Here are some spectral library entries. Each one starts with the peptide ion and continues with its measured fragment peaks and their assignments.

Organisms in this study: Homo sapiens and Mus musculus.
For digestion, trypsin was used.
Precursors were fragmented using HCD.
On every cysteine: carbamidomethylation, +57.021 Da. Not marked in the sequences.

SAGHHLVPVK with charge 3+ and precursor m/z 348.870
110.071	49	imm(H)
115.085	5	?
129.102	45	y1-H2O
130.086	44	y1-NH3
131.081	100	a2
131.093	5	?
141.102	18	?
147.113	73	y1
159.076	30	b2
167.093	12	int GH-CO
169.097	8	?
169.133	25	int VP-CO
172.122	5	y3 2+
175.119	9	?
178.062	6	?
195.088	35	int GH
197.129	15	int VP
246.182	9	y2
251.149	8	int HL
265.157	10	?
266.124	7	int AGH
275.124	6	int HH
288.157	7	?
302.154	5	b6 2+
313.684	20	?
314.136	9	?
321.179	6	?
331.690	5	?
332.146	9	int GHH
332.200	5	?
337.689	6	?
342.504	7	?
343.233	61	y3
346.729	9	y6 2+
356.697	8	?
415.262	6	y7 2+
426.249	17	?
442.303	8	y4
443.768	22	y8 2+
445.230	12	int GHHL
462.220	8	a5
479.283	18	y9 2+
488.271	5	?
490.218	15	b5
516.271	13	?
529.307	31	?
544.296	15	?
567.263	6	?
575.300	6	?
585.294	6	b6-H2O
603.301	9	b6
615.336	21	?
683.402	5	?
692.444	22	y6
702.375	10	b7
Certainty: confident, 99%

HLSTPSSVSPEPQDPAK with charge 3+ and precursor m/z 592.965
110.071	51	imm(H)
117.066	13	?
120.081	19	?
129.066	14	?
129.102	74	y1-H2O
130.086	25	y1-NH3
136.076	76	?
145.061	23	?
147.113	51	y1
173.127	13	?
175.119	35	?
199.108	21	int TP
200.140	17	y2-H2O
214.082	15	?
227.102	30	int PE
251.150	15	b2
258.145	13	?
315.203	36	y3
337.666	19	?
341.145	22	int PQD
354.174	16	?
422.213	23	?
439.228	22	b4
441.217	21	y8 2+
443.739	53	?
448.726	17	b9 2+
463.245	18	?
491.244	34	?
501.250	24	?
551.761	19	?
561.275	13	?
564.289	29	?
567.242	14	int PEPQD
569.252	14	?
584.274	20	?
601.308	13	?
608.289	19	?
655.340	100	y6
656.825	14	?
657.333	20	?
664.828	27	?
674.321	14	b13 2+
692.333	58	b7-H2O
710.351	47	b7
711.345	16	y14-H2O 2+
720.352	20	y14 2+
728.854	13	?
729.353	20	?
734.333	52	?
764.368	14	?
766.367	14	y7-H2O
767.380	16	?
772.373	24	?
784.380	14	y7
791.393	16	b8-H2O
809.413	14	b8
815.888	24	b16 2+
816.399	32	?
878.425	16	b9-H2O
881.438	86	y8
896.430	16	?
926.457	19	?
968.473	32	y9
1001.488	22	?
Certainty: confident, 99%

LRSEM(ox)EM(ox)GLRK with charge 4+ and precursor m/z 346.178
112.087	17	imm(R-NH3)
129.102	15	y1-H2O
130.086	15	y1-NH3
147.113	18	y1
167.082	14	?
175.119	27	?
183.149	25	?
185.103	12	?
189.087	17	?
195.076	19	?
213.087	10	?
229.638	25	?
237.163	20	y4 2+
243.637	11	b4 2+
253.166	68	b2-NH3
262.152	18	?
270.193	35	b2
278.150	12	?
278.682	33	?
285.155	13	?
303.214	12	y2
305.174	20	?
305.423	17	?
309.676	65	?
309.927	42	?
314.179	100	?
314.430	56	?
321.173	20	?
325.677	43	?
325.792	17	?
325.926	34	?
329.230	14	a3
330.179	60	p-CH4SO 4+
330.429	34	p-CH4SO 4+ isotope
334.197	63	?
348.196	11	?
357.226	14	b3
366.197	28	y6-H2O 2+
369.870	11	?
373.183	23	int RSE
374.870	18	?
375.202	37	y6 2+
380.874	40	?
384.723	14	?
386.233	11	?
390.203	14	?
396.203	33	?
402.208	48	?
416.718	22	y7-CH4SO 2+
417.537	17	?
423.538	28	y10 3+
448.258	28	?
448.722	13	y7 2+
458.273	18	a4
466.262	12	?
466.596	12	?
471.935	65	?
472.602	21	?
473.320	53	y4
486.268	51	b4
509.629	21	?
509.965	24	?
556.358	21	y5-CH4SO
620.349	17	y5
Certainty: confident, 99%

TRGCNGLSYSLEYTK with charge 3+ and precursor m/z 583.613
110.071	50	?
112.087	14	imm(R-NH3)
115.086	9	?
120.080	18	?
129.102	92	y1-H2O
130.086	33	y1-NH3
136.075	100	imm(Y)
147.113	35	y1
155.081	10	?
158.092	10	b3 2+
171.113	9	?
173.127	10	?
175.118	32	?
196.144	11	?
199.070	9	?
199.180	11	?
201.123	11	?
203.121	11	?
207.112	29	?
216.097	28	?
223.154	9	?
224.140	9	?
230.142	22	?
235.108	17	?
242.150	14	?
248.157	12	y2
280.167	25	?
315.124	12	b6-NH3 2+
357.671	12	?
409.199	89	?
411.223	15	y3
459.272	14	?
463.220	15	?
484.284	16	?
506.258	18	?
536.253	12	?
557.279	15	?
566.262	10	?
574.760	14	?
575.260	22	?
646.273	38	b6
667.306	9	?
700.841	16	?
740.379	23	y6
753.330	13	?
753.820	13	?
758.379	11	?
758.888	17	?
759.368	21	b7
765.358	20	?
808.384	10	?
813.374	10	?
846.390	12	b8
897.437	12	?
903.441	12	y7
915.383	15	?
925.426	32	?
942.424	18	?
963.537	11	?
986.423	14	?
990.466	25	y8
991.494	11	?
992.400	12	?
1010.419	12	?
Certainty: confident, 99%

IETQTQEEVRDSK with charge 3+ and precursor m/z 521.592
110.071	100	?
110.080	8	?
119.081	10	?
129.103	16	y1-H2O
131.081	8	?
147.113	10	y1
167.118	8	?
175.119	25	?
195.076	9	?
212.104	9	?
215.138	37	a2
225.098	19	?
230.114	16	?
234.145	19	y2
243.135	19	b2
246.156	48	?
267.108	23	?
272.171	21	?
282.612	7	?
289.061	9	?
316.167	11	?
338.146	29	?
347.659	8	?
348.154	10	?
361.187	10	?
421.675	8	?
422.168	9	?
435.201	15	?
489.239	14	?
496.231	7	?
500.481	12	?
505.230	9	?
515.931	14	?
517.244	15	?
546.272	14	y9 2+
560.277	23	?
566.238	28	?
585.765	11	?
586.277	8	?
601.789	8	y10-NH3 2+
614.294	10	?
629.291	23	?
647.311	39	?
649.309	7	?
651.821	9	y11-H2O 2+
652.316	14	y11-NH3 2+
660.823	29	y11 2+
685.833	12	?
694.297	23	?
696.309	9	?
716.338	18	y12-H2O 2+
718.344	46	?
725.345	30	y12 2+
759.349	8	?
785.363	12	?
801.378	9	?
802.375	9	?
858.398	8	?
862.432	16	y7
866.394	8	?
990.483	12	y8
1091.538	25	y9
1092.512	10	?
1137.660	7	?
Certainty: confident, 99%

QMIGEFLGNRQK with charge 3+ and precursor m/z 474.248
110.071	17	?
113.071	6	?
120.081	100	imm(F)
129.102	29	y1-H2O
130.086	11	y1-NH3
136.075	22	?
141.102	17	?
143.118	13	?
145.097	7	?
147.113	20	y1
157.133	6	?
159.092	7	?
167.081	12	?
171.112	9	?
172.108	7	?
175.119	20	?
183.112	21	?
184.109	6	?
185.165	6	?
187.144	7	?
199.180	21	?
201.123	15	?
207.112	17	?
212.103	16	?
215.139	8	?
227.102	5	?
227.175	7	?
229.117	5	?
235.106	6	?
262.140	10	?
265.118	6	?
272.174	7	?
301.188	10	?
343.209	12	?
348.724	7	?
374.241	10	?
410.760	6	?
431.748	6	y7 2+
447.241	6	?
457.252	12	?
468.249	7	p-H2O 3+
485.752	6	?
494.264	8	?
503.786	14	?
524.780	19	y9 2+
541.245	10	b5-H2O
549.780	8	?
561.298	28	?
572.278	16	?
581.323	9	y10 2+
586.397	15	?
592.331	9	?
602.336	25	y5
654.337	16	?
685.364	5	?
688.306	8	b6-H2O
697.433	7	?
705.420	7	?
714.451	16	?
715.428	10	?
721.325	12	?
723.336	7	?
801.485	21	?
862.486	5	y7
Certainty: confident, 99%